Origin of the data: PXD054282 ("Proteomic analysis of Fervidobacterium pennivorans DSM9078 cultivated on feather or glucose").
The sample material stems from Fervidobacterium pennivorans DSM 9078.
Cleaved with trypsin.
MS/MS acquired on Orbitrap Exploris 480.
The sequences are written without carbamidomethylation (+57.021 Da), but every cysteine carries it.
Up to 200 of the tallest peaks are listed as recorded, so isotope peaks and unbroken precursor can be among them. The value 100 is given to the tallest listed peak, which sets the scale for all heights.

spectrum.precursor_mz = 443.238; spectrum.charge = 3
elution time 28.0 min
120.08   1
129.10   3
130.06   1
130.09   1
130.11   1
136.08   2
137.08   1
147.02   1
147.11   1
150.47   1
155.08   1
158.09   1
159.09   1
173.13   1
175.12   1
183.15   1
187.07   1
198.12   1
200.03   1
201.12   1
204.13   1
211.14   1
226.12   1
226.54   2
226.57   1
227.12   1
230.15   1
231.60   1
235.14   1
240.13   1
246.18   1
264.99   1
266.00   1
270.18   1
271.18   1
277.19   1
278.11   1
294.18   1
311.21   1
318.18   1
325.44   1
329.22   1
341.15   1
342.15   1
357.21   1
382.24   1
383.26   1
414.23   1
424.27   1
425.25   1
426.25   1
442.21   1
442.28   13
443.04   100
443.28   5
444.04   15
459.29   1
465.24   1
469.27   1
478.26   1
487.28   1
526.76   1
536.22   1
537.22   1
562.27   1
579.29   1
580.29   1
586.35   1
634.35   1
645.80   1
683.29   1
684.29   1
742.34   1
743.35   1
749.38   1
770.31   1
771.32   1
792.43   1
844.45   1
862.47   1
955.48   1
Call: TKGTVVYNFNGK
Chance of being right: 99%
Matched intensity: 7%; Measured neutral mass: 1326.692 Da
Ions assigned:
| m/z | ion |
|---|---|
| 120.08 | immonium F |
| 129.10 | y1-H2O |
| 130.09 | y1-NH3 |
| 130.11 | y1-H2O M+1 |
| 136.08 | immonium Y |
| 137.08 | immonium Y M+1 |
| 147.11 | y1 |
| 204.13 | y2 |
| 230.15 | b2 |
| 235.14 | b5-H2O^2 |
| 318.18 | y3 |
| 459.29 | a5 |
| 465.24 | y4 |
| 469.27 | b5-H2O |
| 487.28 | b5 |
| 562.27 | y5-NH3 |
| 579.29 | y5 |
| 586.35 | b6 |
| 742.34 | y6 |
| 743.35 | y6 M+1 |